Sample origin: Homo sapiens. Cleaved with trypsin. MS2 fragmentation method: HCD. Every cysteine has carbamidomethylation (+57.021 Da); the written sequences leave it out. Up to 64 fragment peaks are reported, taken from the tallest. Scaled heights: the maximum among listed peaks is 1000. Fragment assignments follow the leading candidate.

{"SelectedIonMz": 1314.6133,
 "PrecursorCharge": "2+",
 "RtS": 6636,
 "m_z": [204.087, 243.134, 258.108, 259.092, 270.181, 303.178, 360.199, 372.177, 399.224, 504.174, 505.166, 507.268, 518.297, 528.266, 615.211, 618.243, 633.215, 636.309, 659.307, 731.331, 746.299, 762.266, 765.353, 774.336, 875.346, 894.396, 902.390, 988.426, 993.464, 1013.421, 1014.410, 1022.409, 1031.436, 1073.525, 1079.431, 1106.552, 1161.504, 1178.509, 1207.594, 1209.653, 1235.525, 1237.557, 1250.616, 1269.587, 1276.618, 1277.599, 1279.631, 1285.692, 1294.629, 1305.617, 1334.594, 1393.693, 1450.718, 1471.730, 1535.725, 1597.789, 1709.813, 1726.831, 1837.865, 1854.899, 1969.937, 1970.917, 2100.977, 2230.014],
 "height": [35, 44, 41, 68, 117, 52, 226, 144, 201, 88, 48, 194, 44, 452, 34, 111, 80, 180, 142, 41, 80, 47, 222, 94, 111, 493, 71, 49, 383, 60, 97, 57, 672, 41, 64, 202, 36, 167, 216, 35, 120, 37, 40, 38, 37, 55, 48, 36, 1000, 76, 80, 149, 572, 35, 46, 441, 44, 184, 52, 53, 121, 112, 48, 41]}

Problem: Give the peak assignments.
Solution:
int LE	243.134
int QE	258.108
int EE	259.092
b2	270.181
y2	303.178
y3	360.199
int LEE	372.177
b3	399.224
int EMDQ	504.174
y4	507.268
b4	528.266
y5	636.309
b5	659.307
y6	765.353
b6	774.336
y7	894.396
b7	902.390
y8	993.464
b8-H2O	1013.421
b8-NH3	1014.410
b8	1031.436
y9	1106.552
b9	1178.509
y10	1207.594
b10	1235.525
y11-H2O	1276.618
y11-NH3	1277.599
y11	1294.629
p-H2O²⁺	1305.617
b11	1334.594
y12	1393.693
y13	1450.718
y14	1597.789
y15-NH3	1709.813
y15	1726.831
y16-NH3	1837.865
y16	1854.899
y19	2230.014

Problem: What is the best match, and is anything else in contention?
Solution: (carb)-LLEEMDQEFGVSTLVEEEFGQR (confidence 99%)